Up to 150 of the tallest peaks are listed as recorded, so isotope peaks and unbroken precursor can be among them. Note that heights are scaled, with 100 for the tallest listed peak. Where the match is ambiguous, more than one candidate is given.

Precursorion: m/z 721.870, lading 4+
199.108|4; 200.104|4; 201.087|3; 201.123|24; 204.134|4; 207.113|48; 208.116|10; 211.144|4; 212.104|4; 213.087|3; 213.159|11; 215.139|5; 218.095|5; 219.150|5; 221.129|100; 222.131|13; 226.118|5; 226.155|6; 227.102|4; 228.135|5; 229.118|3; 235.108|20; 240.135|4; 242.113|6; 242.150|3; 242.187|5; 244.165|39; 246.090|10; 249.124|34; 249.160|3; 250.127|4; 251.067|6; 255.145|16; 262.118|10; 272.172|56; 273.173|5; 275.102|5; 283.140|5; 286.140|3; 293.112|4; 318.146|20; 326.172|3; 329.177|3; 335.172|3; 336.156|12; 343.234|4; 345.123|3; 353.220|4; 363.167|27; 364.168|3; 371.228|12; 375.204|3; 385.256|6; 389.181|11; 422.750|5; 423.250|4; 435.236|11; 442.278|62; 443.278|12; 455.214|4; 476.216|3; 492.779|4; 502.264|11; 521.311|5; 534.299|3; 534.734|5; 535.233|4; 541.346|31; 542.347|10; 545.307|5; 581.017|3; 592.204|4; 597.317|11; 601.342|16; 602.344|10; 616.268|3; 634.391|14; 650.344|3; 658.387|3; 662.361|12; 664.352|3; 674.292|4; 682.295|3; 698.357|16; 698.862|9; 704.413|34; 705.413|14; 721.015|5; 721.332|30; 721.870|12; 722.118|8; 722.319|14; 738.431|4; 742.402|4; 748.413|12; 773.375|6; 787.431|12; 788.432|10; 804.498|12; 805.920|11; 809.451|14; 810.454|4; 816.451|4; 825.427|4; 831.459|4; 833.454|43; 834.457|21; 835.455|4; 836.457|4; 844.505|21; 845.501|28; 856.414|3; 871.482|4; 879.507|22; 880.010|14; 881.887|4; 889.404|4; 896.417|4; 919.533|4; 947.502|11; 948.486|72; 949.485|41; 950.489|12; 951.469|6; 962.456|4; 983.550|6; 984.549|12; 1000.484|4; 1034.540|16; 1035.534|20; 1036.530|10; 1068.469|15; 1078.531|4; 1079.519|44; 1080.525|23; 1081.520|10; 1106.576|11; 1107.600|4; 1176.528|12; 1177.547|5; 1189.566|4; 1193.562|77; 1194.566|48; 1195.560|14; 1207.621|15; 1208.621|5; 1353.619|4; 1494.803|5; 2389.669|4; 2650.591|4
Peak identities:
| m/z | ion |
|---|---|
| 272.172 | y(2) |
| 385.256 | y(3) |
| 442.278 | y(4) |
| 541.346 | y(5) |
| 704.413 | y(6) |
| 833.454 | y(7) |
| 948.486 | y(8) |
| 1079.519 | y(9) |
| 1193.562 | y(10) |
| 255.145 | y(2)-NH3 |
| 1176.528 | y(10)-NH3 |
| 389.181 | b(3)-NH3 |
| 1035.534 | b(9)-H2O |
| 721.870 | precursor^4 |
| 286.140 | int(GDL) |
| 363.167 | int(TFN) |
| 273.173 | y(2)+i |
| 364.168 | int(TFN)+i |
| 443.278 | y(4)+i |
| 542.347 | y(5)+i |
| 705.413 | y(6)+i |
| 722.118 | precursor^4+i |
| 834.457 | y(7)+i |
| 835.455 | y(7)+2i |
| 836.457 | y(7)+3i |
| 949.485 | y(8)+i |
| 950.489 | y(8)+2i |
| 1036.530 | b(9)-H2O+i |
| 1080.525 | y(9)+i |
| 1081.520 | y(9)+2i |
| 1194.566 | y(10)+i |
| 1195.560 | y(10)+2i |
Proposed peptide: YKNGDLSFKYVKTFNMDEYVGLPR 90%
Mods: none
Backbone bonds with an ion: 9 of 23
Measured neutral mass: 2883.451 Da
Residues whose order the peaks leave open: Y1-F14, P23-R24

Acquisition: Material from Homo sapiens was analysed. Sample details: material: colon mucosa biopsy (sigmoid); clinical group: ulcerative colitis (non-inflamed tissue); method: nanoLC C18, Q Exactive Plus, positive DDA, label-free. Fragmentation used: HCD.